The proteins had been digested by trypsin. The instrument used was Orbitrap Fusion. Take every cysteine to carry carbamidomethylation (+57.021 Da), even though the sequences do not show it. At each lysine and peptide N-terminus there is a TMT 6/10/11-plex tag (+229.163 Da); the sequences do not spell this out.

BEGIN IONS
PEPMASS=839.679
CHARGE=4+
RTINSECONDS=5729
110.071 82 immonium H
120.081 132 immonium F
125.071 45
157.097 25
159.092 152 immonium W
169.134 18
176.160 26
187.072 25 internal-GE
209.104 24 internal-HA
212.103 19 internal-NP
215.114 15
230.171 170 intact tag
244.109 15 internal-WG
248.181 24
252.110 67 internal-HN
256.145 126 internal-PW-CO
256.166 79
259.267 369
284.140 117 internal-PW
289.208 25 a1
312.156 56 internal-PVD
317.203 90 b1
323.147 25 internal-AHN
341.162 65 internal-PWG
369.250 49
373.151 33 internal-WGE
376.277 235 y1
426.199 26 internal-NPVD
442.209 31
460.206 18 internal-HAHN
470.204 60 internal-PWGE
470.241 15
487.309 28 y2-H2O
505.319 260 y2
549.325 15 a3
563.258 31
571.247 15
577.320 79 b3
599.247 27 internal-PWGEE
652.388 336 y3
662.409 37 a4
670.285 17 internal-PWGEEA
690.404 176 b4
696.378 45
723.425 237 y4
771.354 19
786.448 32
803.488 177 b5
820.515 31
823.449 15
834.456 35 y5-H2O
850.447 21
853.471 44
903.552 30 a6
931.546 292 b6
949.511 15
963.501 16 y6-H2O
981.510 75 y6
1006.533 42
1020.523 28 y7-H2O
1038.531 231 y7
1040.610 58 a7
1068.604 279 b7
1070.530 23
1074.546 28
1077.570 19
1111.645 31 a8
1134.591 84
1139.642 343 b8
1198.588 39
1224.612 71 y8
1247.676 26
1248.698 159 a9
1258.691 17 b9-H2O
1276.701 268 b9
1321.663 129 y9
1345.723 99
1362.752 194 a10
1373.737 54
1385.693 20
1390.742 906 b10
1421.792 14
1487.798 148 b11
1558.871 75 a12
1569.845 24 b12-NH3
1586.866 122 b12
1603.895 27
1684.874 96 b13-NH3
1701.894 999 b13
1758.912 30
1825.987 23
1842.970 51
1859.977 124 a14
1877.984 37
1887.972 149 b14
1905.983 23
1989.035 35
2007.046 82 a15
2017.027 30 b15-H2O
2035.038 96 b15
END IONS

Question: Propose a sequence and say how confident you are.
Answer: SPYLLQHAHNPVDWFPWGEEAFEK
Posterior probability: 99%

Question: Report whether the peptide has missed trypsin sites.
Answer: None.

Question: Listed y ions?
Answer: y1, y2, y3, y4, y6, y7, y8 and y9.